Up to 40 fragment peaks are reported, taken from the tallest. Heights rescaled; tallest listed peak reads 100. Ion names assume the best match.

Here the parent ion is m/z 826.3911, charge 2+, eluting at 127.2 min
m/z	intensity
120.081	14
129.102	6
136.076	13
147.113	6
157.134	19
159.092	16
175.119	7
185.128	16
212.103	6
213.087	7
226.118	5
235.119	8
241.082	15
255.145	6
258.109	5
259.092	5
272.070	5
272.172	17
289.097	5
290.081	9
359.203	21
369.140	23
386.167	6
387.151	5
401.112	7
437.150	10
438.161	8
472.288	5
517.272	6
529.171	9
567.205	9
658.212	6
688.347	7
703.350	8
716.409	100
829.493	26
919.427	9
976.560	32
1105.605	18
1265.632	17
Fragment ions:
| m/z | ion |
|---|---|
| 175.119 | y1 |
| 272.172 | y2 |
| 359.203 | y3 |
| 472.288 | y4 |
| 716.409 | y6 |
| 829.493 | y7 |
| 976.560 | y8 |
| 1105.605 | y9 |
| 1265.632 | y10 |
| 259.092 | b2 |
| 387.151 | b3 |
| 255.145 | y2-NH3 |
| 688.347 | y11-H2O 2+ |
| 241.082 | b2-H2O |
| 369.140 | b3-H2O |
| 529.171 | b4-H2O |
| 658.212 | b5-H2O |
| 258.109 | internal EQ |
| 272.070 | internal C(+57.02)E-H2O |
| 289.097 | internal QC(+57.02) |
| 290.081 | internal C(+57.02)E |
| 437.150 | internal C(+57.02)EF |
| 120.081 | F immonium |
Proposed peptide: EEQC(+57.02)EFLPFLSPR
Confidence: 0.99
Chemical formula: C74H110N18O23S | Monoisotopic mass: 1650.7712 Da | Mass error: -2.1 ppm | Intensity explained: 70% | Backbone bonds with an ion: 10 of 12 | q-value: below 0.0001 | Precursor neutral mass: 1650.768 Da | Stretches of unproven order: P8-F9

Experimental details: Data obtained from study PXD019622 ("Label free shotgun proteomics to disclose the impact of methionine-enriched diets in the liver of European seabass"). The sample was sourced from Dicentrarchus labrax. Conditions of this sample: material: liver; time: 85 days of feeding. Proteolysis was carried out with trypsin. Instrument | Q Exactive.